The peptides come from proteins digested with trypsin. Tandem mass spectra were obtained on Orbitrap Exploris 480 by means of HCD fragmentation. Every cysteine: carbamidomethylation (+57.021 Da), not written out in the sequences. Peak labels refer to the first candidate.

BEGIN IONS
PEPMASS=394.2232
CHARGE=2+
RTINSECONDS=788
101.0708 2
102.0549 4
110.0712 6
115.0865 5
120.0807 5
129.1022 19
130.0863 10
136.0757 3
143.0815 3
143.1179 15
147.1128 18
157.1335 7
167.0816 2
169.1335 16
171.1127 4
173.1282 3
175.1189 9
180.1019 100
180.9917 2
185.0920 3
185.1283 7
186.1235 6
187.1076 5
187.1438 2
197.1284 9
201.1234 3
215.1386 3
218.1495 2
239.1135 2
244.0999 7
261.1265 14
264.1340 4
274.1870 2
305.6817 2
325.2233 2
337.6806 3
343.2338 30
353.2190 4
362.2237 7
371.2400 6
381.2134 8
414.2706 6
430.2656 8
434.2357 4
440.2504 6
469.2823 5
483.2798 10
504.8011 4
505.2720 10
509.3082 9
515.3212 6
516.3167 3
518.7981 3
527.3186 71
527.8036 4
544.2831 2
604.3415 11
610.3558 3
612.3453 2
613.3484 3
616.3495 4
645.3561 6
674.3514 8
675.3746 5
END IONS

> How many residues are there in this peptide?
7 residues.

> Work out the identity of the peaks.
147.1128: y1 +K, 343.2338: y3 +PV, 430.2656: y4 +S, 527.3186: y5 +P, 674.3514: y6 +M(ox), 337.6806: y6^2, 261.1265: b2 +LM(ox), 129.1022: y1-H2O, 130.0863: y1-NH3, 325.2233: y3-H2O, 509.3082: y5-H2O, 610.3558: y6-CH4SO, 305.6817: y6-CH4SO^2, 197.1284: b2-CH4SO, 381.2134: b4-CH4SO, 362.2237: prec-CH4SO^2

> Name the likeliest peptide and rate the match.
LM(ox)PSPVK (0.99)

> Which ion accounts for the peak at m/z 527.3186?
The ion y5 accounts for m/z 527.3186: the last 5 residues (PSPVK), charge 1+.

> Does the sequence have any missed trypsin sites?
No, none.

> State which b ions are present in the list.
b2.

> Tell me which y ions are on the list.
y1, y3, y4, y5 and y6.